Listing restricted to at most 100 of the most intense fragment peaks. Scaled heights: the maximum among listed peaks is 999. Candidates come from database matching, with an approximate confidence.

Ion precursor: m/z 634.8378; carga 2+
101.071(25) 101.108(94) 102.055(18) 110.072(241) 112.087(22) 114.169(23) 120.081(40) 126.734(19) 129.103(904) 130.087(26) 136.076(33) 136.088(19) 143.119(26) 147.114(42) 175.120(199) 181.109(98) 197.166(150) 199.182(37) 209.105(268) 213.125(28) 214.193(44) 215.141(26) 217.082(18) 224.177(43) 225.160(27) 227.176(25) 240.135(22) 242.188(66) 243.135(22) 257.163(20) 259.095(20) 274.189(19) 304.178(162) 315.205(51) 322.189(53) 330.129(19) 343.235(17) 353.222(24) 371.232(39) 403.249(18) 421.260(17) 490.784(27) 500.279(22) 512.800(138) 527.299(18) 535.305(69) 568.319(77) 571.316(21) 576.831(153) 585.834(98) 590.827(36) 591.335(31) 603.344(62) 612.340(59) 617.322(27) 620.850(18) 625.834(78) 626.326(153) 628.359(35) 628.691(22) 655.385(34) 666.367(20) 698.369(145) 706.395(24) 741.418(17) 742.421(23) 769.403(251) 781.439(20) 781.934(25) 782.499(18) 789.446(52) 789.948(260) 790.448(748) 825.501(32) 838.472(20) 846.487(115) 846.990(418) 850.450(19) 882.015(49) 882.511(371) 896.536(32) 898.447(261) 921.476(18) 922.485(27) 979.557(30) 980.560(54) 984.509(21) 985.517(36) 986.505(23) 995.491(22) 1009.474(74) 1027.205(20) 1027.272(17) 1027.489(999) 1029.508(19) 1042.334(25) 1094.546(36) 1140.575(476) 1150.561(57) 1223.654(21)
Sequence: KIEEAYNFVR 99%
Formula: C58H89N15O17
Mass error: +3.9 ppm
Share of listed intensity explained: 37%
Order not fixed by the main ion series: none
Labelled peaks: 101.108 (a1) | 102.055 (imm. E) | 112.087 (imm. R-NH3) | 120.081 (imm. F) | 136.076 (imm. Y) | 175.120 (y1) | 214.193 (a2) | 224.177 (b2-H2O) | 225.160 (b2-NH3) | 242.188 (b2) | 257.163 (y2-NH3) | 274.189 (y2) | 330.129 (EEA internal) | 343.235 (a3) | 353.222 (b3-H2O) | 371.232 (b3) | 403.249 (y3-H2O) | 421.260 (y3) | 500.279 (b4) | 535.305 (y4) | 571.316 (b5) | 625.834 (prec-H2O²⁺) | 626.326 (prec-NH3²⁺) | 698.369 (y5) | 769.403 (y6) | 898.447 (y7) | 995.491 (b8) | 1009.474 (y8-H2O) | 1027.489 (y8) | 1094.546 (b9) | 1140.575 (y9)

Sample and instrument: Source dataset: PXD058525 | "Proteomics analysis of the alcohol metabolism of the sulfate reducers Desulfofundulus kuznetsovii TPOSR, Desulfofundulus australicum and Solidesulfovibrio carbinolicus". Sample details: material: cells; genotype: wild type; treatment: electron donor: methanol; dose: 20 mM; medium: sulfate basal medium with cobalt and vitamin B12; time: mid-exponential phase. Peptides were generated by digestion with trypsin. Peptides were fragmented with HCD and the spectra were recorded on Orbitrap Exploris 480.